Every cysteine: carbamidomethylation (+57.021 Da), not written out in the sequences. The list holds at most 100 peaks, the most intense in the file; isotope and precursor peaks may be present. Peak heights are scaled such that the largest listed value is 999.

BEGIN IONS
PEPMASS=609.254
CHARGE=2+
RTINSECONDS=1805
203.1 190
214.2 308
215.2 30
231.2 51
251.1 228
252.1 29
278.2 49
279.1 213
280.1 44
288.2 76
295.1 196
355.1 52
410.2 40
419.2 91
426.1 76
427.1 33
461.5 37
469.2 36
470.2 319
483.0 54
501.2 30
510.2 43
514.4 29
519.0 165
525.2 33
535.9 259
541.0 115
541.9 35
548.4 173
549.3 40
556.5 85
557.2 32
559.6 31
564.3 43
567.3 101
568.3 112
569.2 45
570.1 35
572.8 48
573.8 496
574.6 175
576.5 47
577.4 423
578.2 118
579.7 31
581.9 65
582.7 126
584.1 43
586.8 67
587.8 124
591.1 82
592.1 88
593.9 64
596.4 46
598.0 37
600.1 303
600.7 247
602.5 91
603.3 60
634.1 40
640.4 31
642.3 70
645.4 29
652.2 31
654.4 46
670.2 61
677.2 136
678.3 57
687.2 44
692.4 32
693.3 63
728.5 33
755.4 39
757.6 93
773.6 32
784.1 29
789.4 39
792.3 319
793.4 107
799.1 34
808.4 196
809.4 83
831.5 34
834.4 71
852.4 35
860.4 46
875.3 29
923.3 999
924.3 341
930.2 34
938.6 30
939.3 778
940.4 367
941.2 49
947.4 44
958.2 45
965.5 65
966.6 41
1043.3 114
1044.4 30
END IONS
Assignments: 288.2 -> y2 +LR, 419.2 -> y3 +M, 548.4 -> y4 +E, 677.2 -> y5 +E, 792.3 -> y6 +D, 939.3 -> y7 +M[Oxidation], 470.2 -> y7++, 535.9 -> y8++ +M, 279.1 -> b2 +FM, 426.1 -> b3 +M[Oxidation], 541.0 -> b4 +D, 670.2 -> b5 +E, 799.1 -> b6 +E, 930.2 -> b7 +M, 1043.3 -> b8 +L, 652.2 -> b5-H2O, 251.1 -> a2, 600.1 -> precursor-H2O++, 541.9 -> b4 iso1, 549.3 -> y4 iso1, 678.3 -> y5 iso1, 793.4 -> y6 iso1, 940.4 -> y7 iso1, 1044.4 -> b8 iso1
Putative peptide: FMM[Oxidation]DEEMLR (prob. 75%) / FM[Oxidation]MDEEMLR (prob. 20%)
Observed mass: 1216.493 Da

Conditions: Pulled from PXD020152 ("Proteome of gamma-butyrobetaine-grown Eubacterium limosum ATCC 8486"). The sample under study is from Eubacterium limosum. Recorded for this sample: strain: ATCC 8486; genome: CP019962.1; material: cells; treatment: gamma-butyrobetaine as growth substrate; dose: 50 mM; medium: defined anaerobic low salt medium. Digestion of the proteins employed trypsin. Source instrument: Orbitrap Fusion. Expect fragment mass errors of up to 0.5 m/z.